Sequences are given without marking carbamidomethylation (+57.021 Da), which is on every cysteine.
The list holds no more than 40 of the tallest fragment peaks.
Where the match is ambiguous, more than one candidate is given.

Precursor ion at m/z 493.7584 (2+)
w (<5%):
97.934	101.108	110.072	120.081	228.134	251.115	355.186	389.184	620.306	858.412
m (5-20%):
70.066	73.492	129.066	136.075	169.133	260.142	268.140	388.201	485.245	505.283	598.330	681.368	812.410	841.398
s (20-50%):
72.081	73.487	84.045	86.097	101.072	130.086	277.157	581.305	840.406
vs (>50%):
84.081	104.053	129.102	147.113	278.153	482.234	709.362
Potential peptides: {"(-17.03)-QRVDVQMK": "confident, 99%"}
Modified residues: cyclisation to pyroglutamate on the N-terminus
Formula: C41H71N13O13S
Mass error: +0.8 ppm
Explained intensity: 83%
Backbone bonds with an ion: 6 of 7
Organism: Nematostella vectensis
Ion assignments: 72.081 V immonium, 84.045 a1, 84.081 K-17 immonium, 101.072 Q immonium, 101.108 K immonium, 104.053 M immonium, 129.102 y1-18, 130.086 y1-17, 147.113 y1, 228.134 internal-VQ, 251.115 b2-17, 260.142 y2-18, 268.140 b2, 278.153 y2, 355.186 b6(2+), 388.201 y3-18, 389.184 y3-17, 482.234 b4, 485.245 prec-17(2+), 505.283 y4, 581.305 b5, 620.306 y5, 681.368 a6, 709.362 b6, 812.410 a7, 840.406 b7

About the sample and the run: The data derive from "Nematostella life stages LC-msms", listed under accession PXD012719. Sample organism: Nematostella vectensis. Cleaved with trypsin. Note that the data were acquired on Q Exactive with HCD fragmentation.